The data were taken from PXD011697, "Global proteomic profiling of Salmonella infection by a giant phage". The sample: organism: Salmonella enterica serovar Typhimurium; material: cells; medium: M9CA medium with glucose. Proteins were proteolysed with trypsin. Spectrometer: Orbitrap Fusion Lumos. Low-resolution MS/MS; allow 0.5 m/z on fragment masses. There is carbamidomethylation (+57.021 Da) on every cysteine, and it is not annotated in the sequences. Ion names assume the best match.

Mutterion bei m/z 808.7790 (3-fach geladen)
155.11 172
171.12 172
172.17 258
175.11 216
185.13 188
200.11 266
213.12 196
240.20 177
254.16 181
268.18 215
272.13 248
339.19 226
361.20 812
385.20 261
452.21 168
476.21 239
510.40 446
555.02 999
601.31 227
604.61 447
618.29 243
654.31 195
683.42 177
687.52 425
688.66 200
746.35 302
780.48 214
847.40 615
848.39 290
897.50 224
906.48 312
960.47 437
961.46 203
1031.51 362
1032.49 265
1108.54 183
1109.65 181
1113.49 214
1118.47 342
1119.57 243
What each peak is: 175.11 y1 +R, 361.20 y2 +W, 476.21 y3 +D, 618.29 y5 +AA, 746.35 y6 +Q, 847.40 y7 +T, 960.47 y8 +I, 1031.51 y9 +A, 1118.47 y10 +S, 240.20 b3 +APA, 339.19 b4 +V, 452.21 b5 +L, 780.48 b9, 1108.54 b13, 555.02 b13++, 604.61 b14++ +V, 654.31 b15++ +V, 601.31 y5-NH3, 906.48 b11-H2O, 510.40 b12-H2O++, 848.39 y7 13C, 961.46 y8 13C, 1032.49 y9 13C, 1119.57 y10 13C
Peptide: APAVLATGVGSIAVVSAITQAADWR
Assignment confidence: 0.90
Not ruled out: APAVIATGVGSIAVVSAITQAADWR 0.10
Theoretical neutral mass: 2423.3173 Da
Precursor error: -0.9 ppm
Backbone bonds with an ion: 15 of 24
Precursor neutral mass: 2423.315 Da